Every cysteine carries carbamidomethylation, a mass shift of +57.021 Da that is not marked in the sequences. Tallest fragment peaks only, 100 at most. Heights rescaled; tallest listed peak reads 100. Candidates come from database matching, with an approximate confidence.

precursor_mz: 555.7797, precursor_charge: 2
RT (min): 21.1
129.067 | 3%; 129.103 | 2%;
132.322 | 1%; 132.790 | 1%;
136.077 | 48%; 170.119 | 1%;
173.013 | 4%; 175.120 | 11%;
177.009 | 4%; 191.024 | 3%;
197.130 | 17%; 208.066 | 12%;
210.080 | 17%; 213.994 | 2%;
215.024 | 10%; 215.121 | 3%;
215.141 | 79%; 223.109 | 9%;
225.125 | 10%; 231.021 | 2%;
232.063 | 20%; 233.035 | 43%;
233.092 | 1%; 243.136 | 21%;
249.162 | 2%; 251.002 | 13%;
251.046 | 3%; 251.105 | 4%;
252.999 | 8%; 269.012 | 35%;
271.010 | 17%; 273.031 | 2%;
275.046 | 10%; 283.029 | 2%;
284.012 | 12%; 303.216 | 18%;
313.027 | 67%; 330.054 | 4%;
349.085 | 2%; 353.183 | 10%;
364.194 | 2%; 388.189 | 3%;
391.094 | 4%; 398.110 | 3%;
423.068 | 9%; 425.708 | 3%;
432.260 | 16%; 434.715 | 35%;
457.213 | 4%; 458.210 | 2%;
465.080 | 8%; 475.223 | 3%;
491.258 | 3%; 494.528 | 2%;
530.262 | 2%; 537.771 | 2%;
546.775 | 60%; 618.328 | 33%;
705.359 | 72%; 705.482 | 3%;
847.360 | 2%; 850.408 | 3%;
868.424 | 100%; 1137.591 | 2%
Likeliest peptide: Q[Deamidated]IYSADEKR [99%]
Elemental formula: C47H75N13O18
Bonds covered: 7 of 8
Measured neutral mass: 1109.545 Da
Residues whose order the peaks leave open: A5-D6
Peak identities: immonium Y = 136.077, y1 = 175.120, a2 = 215.141, internal-YS-28 = 223.109, b2-18 = 225.125, b2 = 243.136, internal-YS = 251.105, y2 = 303.216, y6(2+) = 353.183, b3-18 = 388.189, y7-18(2+) = 425.708, y3 = 432.260, y7(2+) = 434.715, b4-18 = 475.223, y8(2+) = 491.258, y4-17 = 530.262, precursor-18(2+) = 546.775, y5 = 618.328, y6 = 705.359, y7-18 = 850.408, y7 = 868.424

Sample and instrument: Derived from Homo sapiens. The spectra were recorded with HCD fragmentation.